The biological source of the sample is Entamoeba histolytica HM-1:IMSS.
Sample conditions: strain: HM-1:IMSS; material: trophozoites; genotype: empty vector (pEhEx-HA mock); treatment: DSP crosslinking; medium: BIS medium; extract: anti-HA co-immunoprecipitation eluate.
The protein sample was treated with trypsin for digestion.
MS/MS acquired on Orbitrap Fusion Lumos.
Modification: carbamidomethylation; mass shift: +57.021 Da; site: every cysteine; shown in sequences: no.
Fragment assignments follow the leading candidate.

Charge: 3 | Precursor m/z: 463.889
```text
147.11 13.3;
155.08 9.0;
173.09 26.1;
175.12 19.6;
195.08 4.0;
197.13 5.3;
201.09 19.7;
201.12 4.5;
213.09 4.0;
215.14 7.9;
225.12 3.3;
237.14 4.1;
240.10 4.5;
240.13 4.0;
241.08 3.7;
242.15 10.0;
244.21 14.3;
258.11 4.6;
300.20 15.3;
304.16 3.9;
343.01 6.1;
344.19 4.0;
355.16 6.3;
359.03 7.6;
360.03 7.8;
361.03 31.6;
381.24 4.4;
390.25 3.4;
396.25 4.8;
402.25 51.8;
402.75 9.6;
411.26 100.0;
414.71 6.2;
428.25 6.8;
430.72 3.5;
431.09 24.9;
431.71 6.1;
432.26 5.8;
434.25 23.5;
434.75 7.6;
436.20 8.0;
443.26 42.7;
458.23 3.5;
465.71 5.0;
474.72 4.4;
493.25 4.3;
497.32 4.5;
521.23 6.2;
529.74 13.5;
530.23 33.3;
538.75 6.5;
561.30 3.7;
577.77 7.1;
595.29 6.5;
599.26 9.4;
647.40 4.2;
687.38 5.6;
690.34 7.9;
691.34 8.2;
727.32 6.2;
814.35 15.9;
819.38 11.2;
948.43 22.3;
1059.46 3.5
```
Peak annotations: 175.12 = y1 +R | 304.16 = y2 +E | 432.26 = y3 +K | 561.30 = y4 +E | 690.34 = y5 +E | 819.38 = y6 +E | 948.43 = y7 +E | 474.72 = y7(2+) | 538.75 = y8(2+) +Q | 595.29 = y9(2+) +I | 201.09 = b2 +AE | 465.71 = y7-H2O(2+) | 1059.46 = y8-NH3 | 529.74 = y8-H2O(2+) | 530.23 = y8-NH3(2+) | 599.26 = b10-H2O(2+) | 173.09 = a2
Matches:
  AEIQEEEEKER - 99%
Modifications: none | Share of listed intensity explained: 27% | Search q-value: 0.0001 | From protein: Uncharacterized protein (EHI_057830, C4M703) | Residues: 306-316 | Protein's organism: Entamoeba histolytica